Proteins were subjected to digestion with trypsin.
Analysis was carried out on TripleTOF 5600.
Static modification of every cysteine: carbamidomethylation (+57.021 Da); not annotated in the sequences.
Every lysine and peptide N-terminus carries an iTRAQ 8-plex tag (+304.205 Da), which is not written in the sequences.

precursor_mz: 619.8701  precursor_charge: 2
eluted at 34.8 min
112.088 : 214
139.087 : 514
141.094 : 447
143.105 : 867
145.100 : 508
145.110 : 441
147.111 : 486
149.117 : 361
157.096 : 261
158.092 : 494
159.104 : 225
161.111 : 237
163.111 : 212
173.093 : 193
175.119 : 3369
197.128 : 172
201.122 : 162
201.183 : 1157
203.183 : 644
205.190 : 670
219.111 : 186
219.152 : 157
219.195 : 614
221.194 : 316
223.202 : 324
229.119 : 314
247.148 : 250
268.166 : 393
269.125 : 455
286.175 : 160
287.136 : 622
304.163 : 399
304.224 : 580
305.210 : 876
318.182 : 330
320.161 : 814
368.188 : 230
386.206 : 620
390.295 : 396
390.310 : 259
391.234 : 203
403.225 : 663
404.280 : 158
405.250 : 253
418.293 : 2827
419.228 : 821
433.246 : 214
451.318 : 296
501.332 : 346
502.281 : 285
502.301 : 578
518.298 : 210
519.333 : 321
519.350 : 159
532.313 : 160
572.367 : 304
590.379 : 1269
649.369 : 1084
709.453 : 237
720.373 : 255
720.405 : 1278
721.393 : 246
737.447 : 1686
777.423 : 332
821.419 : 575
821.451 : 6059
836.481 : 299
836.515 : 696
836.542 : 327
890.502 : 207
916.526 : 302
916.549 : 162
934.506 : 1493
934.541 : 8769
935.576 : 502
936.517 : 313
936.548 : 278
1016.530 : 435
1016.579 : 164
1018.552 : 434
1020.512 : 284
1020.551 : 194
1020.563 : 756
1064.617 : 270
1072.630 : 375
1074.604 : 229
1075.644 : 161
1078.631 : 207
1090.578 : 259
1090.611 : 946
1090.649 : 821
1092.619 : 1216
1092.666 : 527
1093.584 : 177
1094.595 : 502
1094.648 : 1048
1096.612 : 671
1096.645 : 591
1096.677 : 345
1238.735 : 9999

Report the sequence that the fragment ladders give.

The neutral mass is 1237.726 Da for the 2+ precursor at m/z 619.8701.

y series, read from the C-terminus, starting from water plus a proton (19.018):
y1 175.119: +156.101 = R
y2 304.163: +129.044 = E
y3 403.225: +99.062 = V
y4 502.301: +99.076 = V
y5 649.369: +147.068 = F
y6 720.405: +71.036 = A
y7 821.451: +101.046 = T
From the last y ion to the whole peptide (MH+): 417.28 = L/I with the terminal +304.21

The b ladder begins at 1.007 (a proton) and is read from the N-terminus:
b1 418.293: +417.286 = L/I with the terminal +304.21
b2 519.350: +101.057 = T
b3 590.379: +71.029 = A
b4 737.447: +147.068 = F
b5 836.515: +99.068 = V
b6 935.576: +99.061 = V
b7 1064.617: +129.041 = E
Final b -> MH+ less water: 156.11 = R

The peptide in the match is ITAFVVER, at 1237.734 Da by calculation. The mass differences alone cannot distinguish L from I.

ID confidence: 0.99
Peak assignments:
  1238.735 parent
  821.451 y7
  175.119 y1
  418.293 b1
  737.447 b4
  720.405 y6
  590.379 b3
  649.369 y5
  305.210 cleaved tag
  419.228 internal TAFV
  320.161 internal TAF
  836.515 b5
  403.225 y3
  287.136 y2-NH3
  386.206 y3-NH3
  502.301 y4
  935.576 b6
  158.092 y1-NH3
  304.163 y2
  390.295 a1
  501.332 b2-H2O
  318.182 internal AFV
  572.367 b3-H2O
  1064.617 b7
  709.453 a4
  112.088 immonium R-NH3
  519.350 b2